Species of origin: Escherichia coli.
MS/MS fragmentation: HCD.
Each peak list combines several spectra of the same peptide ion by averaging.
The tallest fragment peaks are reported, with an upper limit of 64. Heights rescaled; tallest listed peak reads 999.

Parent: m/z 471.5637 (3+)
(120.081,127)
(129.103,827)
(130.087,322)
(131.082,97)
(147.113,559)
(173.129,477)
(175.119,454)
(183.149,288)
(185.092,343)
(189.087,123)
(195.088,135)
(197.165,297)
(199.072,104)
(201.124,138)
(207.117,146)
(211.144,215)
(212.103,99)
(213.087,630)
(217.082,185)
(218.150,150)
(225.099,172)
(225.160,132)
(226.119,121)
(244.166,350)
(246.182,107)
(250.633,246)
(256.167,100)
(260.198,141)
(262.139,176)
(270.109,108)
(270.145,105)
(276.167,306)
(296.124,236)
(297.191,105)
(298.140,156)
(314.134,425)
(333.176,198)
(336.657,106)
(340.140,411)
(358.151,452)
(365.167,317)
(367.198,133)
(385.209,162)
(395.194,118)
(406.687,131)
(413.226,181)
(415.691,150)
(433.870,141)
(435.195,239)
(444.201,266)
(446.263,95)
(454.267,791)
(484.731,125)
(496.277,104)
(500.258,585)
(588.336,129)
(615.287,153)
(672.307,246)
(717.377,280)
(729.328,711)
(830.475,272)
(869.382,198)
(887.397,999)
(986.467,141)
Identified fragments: 175.119 (y1 +R), 276.167 (y2 +T), 413.226 (y3 +H), 207.117 (y3++), 500.258 (y4 +S), 250.633 (y4++), 615.287 (y5 +D), 672.307 (y6 +G), 336.657 (y6++), 729.328 (y7 +G), 365.167 (y7++), 415.691 (y8++ +T), 887.397 (y9 +G), 444.201 (y9++), 986.467 (y10 +V), 433.870 (y13+++ +PDT), 211.144 (b2 +LP), 406.687 (y8-H2O++), 869.382 (y9-H2O), 435.195 (y9-H2O++), 484.731 (y10-H2O++), 183.149 (a2), 296.124 (internal-PDT-H2O), 314.134 (internal-PDT)
Candidate sequences:
1) LPDTVGTGGDSHTR (0.99)
PTMs: none
Theoretical neutral mass: 1411.6692 Da
Explained intensity: 42%
Bonds covered: 12 of 13
Protein: Aconitate hydratase B (acnB, P36683)
Position in protein: 488-501
Protein's organism: Escherichia coli